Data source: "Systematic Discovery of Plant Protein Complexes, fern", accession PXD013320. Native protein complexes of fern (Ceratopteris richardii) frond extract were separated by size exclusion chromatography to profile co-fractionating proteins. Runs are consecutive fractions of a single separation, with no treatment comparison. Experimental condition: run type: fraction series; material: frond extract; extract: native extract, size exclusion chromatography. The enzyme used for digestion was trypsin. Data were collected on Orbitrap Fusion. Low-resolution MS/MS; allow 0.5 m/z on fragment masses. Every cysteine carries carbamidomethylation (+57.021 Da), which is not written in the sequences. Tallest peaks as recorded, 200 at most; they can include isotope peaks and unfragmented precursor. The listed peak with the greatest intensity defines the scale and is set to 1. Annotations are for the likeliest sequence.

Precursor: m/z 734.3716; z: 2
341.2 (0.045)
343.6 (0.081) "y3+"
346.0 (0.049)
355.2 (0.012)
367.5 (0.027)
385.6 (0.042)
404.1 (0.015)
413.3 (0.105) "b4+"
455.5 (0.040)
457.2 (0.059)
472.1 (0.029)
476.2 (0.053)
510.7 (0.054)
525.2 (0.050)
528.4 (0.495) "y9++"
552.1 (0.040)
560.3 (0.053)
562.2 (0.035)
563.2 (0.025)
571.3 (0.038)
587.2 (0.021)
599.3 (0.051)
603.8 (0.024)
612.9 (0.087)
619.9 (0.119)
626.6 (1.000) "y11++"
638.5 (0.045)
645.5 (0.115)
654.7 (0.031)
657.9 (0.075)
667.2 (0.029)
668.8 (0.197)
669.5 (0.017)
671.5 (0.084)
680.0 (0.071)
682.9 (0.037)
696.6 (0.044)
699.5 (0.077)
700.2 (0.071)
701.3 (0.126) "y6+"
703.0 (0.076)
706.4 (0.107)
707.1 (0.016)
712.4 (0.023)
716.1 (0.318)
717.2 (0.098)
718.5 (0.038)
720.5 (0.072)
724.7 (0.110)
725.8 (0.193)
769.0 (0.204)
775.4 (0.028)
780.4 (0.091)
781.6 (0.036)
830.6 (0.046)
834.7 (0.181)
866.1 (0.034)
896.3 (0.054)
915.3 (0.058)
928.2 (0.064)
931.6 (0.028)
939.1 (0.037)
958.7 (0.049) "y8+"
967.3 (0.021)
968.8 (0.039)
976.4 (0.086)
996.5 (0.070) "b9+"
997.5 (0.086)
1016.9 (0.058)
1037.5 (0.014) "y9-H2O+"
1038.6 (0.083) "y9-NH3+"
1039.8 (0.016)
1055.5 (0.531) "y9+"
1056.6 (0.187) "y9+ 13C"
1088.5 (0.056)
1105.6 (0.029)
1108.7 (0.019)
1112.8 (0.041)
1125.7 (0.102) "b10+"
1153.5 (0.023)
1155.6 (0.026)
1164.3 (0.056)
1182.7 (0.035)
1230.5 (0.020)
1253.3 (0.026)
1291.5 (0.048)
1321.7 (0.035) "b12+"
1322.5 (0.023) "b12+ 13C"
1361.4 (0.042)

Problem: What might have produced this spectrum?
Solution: SEPVPEKNDEPVK [secure, 98%]

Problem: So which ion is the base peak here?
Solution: Identity of m/z 626.6: y11++ - the last 11 residues (PVPEKNDEPVK), charge 2+.

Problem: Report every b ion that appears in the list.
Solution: b4, b9, b10 and b12.

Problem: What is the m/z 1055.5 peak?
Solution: The signal at m/z 1055.5 is annotated y9+: the last 9 residues (PEKNDEPVK), charge 1+.